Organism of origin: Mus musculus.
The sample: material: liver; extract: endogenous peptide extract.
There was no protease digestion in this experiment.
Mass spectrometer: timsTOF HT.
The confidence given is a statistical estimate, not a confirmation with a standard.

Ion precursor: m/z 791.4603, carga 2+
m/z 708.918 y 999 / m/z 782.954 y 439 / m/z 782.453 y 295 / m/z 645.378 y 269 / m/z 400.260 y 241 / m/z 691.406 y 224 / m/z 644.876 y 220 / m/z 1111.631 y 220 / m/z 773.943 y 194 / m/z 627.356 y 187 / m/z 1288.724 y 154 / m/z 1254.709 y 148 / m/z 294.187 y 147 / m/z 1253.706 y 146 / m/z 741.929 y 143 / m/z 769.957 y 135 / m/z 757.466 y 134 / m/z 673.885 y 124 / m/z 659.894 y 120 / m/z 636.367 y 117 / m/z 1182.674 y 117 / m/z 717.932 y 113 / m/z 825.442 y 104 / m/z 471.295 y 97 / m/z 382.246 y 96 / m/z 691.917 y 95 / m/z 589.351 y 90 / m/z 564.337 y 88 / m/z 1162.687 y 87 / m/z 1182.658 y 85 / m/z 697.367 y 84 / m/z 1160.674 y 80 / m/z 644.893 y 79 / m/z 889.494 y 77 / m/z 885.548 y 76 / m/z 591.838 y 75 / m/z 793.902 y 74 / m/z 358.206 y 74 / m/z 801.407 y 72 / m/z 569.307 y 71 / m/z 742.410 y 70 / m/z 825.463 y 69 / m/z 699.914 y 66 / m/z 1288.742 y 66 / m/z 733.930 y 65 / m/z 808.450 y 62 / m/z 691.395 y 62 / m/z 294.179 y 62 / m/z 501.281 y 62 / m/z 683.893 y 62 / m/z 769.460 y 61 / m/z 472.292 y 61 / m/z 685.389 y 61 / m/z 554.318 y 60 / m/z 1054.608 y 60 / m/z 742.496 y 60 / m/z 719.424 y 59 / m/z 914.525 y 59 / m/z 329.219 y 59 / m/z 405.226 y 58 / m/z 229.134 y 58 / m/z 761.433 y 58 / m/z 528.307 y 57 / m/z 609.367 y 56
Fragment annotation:
y2+	294.179
b3+	329.219
b4-H2O+	382.246
b4+	400.260
b5+	471.295
b6+	528.307
y4+	569.307
y10++	591.838
y11++	627.356
b12-NH3++	636.367
b12++	644.876
b12++ 13C	645.378
y12++	691.406
y5+	697.367
b13-H2O++	699.914
b13++	708.918
y13++	741.929
b8+	757.466
precursor-H2O++	782.453
precursor-NH3++	782.954
y6-NH3+	808.450
y6+	825.463
b9+	885.548
y8+	1054.608
y9+	1111.631
b11+	1160.674
y10+	1182.658
y11+	1253.706
y11+ 13C	1254.709
b12+	1288.742
Ranked matches:
- VTKAAGTKKQFQKF (prob. 99%)
PTMs: none
Chemical formula: C73H120N20O19
Monoisotopic mass: 1580.9039 Da
Explained intensity: 63%
Bonds covered: 12 of 13
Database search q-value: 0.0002
Order taken from the database: T7-K8